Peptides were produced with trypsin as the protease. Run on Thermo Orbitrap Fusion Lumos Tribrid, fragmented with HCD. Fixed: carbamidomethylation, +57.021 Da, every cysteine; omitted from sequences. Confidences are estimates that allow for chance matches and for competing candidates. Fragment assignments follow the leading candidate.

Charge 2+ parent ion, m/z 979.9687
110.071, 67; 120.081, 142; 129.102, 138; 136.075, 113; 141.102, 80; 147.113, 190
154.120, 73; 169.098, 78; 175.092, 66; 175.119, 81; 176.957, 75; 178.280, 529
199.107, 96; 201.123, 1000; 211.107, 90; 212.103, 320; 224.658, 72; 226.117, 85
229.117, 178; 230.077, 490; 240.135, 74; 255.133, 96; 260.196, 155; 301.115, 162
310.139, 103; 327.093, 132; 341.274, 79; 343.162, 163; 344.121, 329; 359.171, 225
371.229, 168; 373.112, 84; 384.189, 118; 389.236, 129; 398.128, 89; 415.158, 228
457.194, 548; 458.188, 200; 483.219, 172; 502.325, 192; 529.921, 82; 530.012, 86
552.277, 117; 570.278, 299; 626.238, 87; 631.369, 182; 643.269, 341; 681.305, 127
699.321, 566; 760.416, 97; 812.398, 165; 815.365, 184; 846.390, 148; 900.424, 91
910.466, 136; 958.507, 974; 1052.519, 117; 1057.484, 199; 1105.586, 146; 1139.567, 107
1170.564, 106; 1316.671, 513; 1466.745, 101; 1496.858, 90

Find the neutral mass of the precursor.
1957.923 Da; that is (m/z − 1.00728) times 2.

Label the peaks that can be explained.
147.113,y1
260.196,y2
389.236,y3
502.325,y4
631.369,y5
760.416,y6
958.507,y8
1105.586,y9
1316.671,y11
229.117,b2
343.162,b3
458.188,b4
643.269,b6
129.102,y1-18
371.229,y3-18
211.107,b2-18
626.238,b6-17
201.123,a2
301.115,DNA internal
344.121,NDN internal
359.171,PNF internal
415.158,NDNA internal
457.194,PTEE internal
570.278,PTEEL internal
699.321,PTEELE internal
120.081,F immonium

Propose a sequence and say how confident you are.
DINDNAPNFPTEELEIK (prob. 0.99)

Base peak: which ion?
m/z 201.123 corresponds to a2, i.e. the first 2 residues (DI), charge 1+, minus CO.

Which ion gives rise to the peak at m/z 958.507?
The annotation at m/z 958.507 is y8, which stands for the last 8 residues (PTEELEIK), charge 1+.